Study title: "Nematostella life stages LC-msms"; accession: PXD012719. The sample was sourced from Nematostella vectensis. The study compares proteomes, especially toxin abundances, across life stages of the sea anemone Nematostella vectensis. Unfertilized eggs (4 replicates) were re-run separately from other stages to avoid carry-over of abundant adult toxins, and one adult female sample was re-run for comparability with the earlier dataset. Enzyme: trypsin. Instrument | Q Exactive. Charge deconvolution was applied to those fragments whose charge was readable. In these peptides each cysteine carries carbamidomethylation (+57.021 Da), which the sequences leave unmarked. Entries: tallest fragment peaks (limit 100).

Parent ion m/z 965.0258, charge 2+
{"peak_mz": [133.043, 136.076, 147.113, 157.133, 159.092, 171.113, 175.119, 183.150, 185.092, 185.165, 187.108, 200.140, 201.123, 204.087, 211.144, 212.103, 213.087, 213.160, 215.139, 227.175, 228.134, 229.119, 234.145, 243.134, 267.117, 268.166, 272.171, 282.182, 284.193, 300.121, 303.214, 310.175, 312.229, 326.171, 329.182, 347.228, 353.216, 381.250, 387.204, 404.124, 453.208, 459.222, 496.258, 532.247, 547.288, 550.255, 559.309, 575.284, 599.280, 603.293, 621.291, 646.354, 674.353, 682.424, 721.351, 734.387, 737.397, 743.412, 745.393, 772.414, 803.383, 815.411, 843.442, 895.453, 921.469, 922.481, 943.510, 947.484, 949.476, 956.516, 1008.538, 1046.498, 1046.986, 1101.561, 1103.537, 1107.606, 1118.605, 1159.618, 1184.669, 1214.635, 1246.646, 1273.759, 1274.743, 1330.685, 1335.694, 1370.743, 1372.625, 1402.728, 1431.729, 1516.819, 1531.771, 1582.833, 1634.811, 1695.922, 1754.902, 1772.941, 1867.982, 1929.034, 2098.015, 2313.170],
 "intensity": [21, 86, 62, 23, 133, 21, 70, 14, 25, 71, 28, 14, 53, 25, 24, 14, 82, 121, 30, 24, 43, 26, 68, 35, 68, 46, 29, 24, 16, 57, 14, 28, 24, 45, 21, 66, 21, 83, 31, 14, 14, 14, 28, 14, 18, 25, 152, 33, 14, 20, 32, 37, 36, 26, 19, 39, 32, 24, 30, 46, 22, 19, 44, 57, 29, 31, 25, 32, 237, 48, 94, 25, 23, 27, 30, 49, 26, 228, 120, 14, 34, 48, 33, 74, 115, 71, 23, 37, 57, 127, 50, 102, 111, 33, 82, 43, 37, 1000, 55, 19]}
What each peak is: y1 +K = 147.113; y2 +S = 234.145; y3 +I = 347.228; y5 +PD = 559.309; y6 +W = 745.393; y12 = 1516.819; b2 +LL = 227.175; b6 = 682.424; b10 = 1184.669; b11 +W = 1370.743; b13 +PD = 1582.833; b14 +I = 1695.922; precursor-NH3^2 = 956.516; internal-PDI = 326.171; Imm-Y = 136.076; Imm-W = 159.092
Possible identities: {"LLADLRPYIEWPDISK": "99%"}
PTMs: none | Elemental formula: C91H141N21O25 | Calculated mass: 1928.0407 Da | Precursor mass error: -1.9 ppm | Share of listed intensity explained: 21% | Bond coverage: 8 of 15 | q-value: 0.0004 | Protein: WSC domain-containing protein (NEMVEDRAFT_v1g207039, A7S5B3) | Organism: Nematostella vectensis | Measured neutral mass: 1928.037 Da